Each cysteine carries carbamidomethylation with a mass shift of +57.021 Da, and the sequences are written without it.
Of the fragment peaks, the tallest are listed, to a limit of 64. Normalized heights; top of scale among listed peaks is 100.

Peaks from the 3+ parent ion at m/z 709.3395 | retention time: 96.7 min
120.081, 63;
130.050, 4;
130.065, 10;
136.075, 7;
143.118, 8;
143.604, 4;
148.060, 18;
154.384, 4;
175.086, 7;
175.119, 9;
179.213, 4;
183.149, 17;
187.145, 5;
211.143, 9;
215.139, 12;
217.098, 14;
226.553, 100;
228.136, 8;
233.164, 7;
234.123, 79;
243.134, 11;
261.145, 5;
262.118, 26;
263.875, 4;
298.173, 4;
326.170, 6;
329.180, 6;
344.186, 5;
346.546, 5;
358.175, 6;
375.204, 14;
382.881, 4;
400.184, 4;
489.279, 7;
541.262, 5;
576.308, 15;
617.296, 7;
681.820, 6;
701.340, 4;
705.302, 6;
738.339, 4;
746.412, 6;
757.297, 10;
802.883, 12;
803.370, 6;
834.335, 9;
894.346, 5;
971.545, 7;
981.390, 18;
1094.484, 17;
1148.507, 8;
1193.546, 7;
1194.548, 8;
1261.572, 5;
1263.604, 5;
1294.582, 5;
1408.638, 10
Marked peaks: y1 (148.060) | y2 (261.145) | y6 (757.297) | y7 (894.346) | y8 (981.390) | y9 (1094.484) | y10 (1193.546) | y11 (1294.582) | y12 (1408.638) | b2 (262.118) | b3 (375.204) | y1-H2O (130.050) | y2-H2O (243.134) | y14-NH3 2+ (803.370) | b3-NH3 (358.175) | b6-NH3 (701.340) | b14-NH3 2+ (802.883) | a2 (234.123) | TL-CO internal (187.145) | TL internal (215.139) | LN internal (228.136) | TLN internal (329.180) | Imm-F (120.081) | y10 13C (1194.548)
Peptide: NFLETLNTVISHHDDELE (prob. 0.99)
Modifications: none | Elemental formula: C92H140N24O34 | Theoretical neutral mass: 2124.9964 Da | Bond coverage: 11 of 17 | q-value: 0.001 | Organism: Fervidobacterium changbaicum | Specificity: one end was not made by the enzyme | Stretches of unproven order: N1-F2, E4-L6, H13-E16

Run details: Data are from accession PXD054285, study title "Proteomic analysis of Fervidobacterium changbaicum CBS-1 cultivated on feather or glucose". organism=Fervidobacterium changbaicum. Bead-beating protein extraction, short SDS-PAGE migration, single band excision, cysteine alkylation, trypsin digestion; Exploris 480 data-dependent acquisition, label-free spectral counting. Sample details: strain: CBS-1; genome: CP026721. The proteins were cleaved with trypsin. The data come from Orbitrap Exploris 480.